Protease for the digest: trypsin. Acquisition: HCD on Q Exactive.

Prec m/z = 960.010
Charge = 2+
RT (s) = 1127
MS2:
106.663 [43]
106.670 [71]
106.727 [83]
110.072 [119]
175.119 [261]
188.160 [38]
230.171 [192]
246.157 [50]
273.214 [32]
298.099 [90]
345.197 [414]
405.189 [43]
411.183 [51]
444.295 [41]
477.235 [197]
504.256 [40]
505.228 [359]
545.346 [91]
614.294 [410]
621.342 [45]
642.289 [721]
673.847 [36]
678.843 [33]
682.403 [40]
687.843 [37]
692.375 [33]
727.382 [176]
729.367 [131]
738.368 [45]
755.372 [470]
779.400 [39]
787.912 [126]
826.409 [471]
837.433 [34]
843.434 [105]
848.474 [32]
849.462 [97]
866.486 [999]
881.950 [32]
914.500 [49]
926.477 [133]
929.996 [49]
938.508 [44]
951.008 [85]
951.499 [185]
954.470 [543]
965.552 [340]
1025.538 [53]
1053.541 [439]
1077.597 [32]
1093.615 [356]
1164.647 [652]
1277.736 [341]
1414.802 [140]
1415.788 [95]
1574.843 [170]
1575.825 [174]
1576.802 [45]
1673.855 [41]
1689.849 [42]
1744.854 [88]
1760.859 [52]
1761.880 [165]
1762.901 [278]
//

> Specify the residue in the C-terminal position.
Arginine [R].

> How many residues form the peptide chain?
15 residues long.

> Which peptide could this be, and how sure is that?
- (tmt)-DC(cam)HLAQVPSHTVVAR (almost certain)

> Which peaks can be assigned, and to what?
y8 866.486, b3 642.289, y11 1164.647, b6 954.470, b5 826.409, b4 755.372, b7 1053.541, b1 345.197, a3 614.294, b2 505.228, y10 1093.615, y12 1277.736, y9 965.552, y1 175.119, a2 477.235, tag ion 230.171, p-NH3^2+ 951.499, a4 727.382, y14 1574.843, y13 1414.802, a6 926.477, b11-H2O^2+ 729.367, b12^2+ 787.912, Imm-H 110.072, y8-NH3 849.462, y5 545.346, internal-C(cam)H 298.099, p-H2O^2+ 951.008, a7 1025.538, internal-C(cam)HL 411.183, y2 246.157, b11^2+ 738.368, internal-PSHTVV 621.342, y4 444.295, b13 1673.855, y6 682.403, b12-NH3^2+ 779.400, b10^2+ 687.843, b13^2+ 837.433, b10-H2O^2+ 678.843, y8-H2O 848.474

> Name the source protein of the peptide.
Serotransferrin (TF, P02787), residues 259 to 273.

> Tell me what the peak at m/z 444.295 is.
The annotation at m/z 444.295 is y4, which stands for the last 4 residues (VVAR), charge 1+.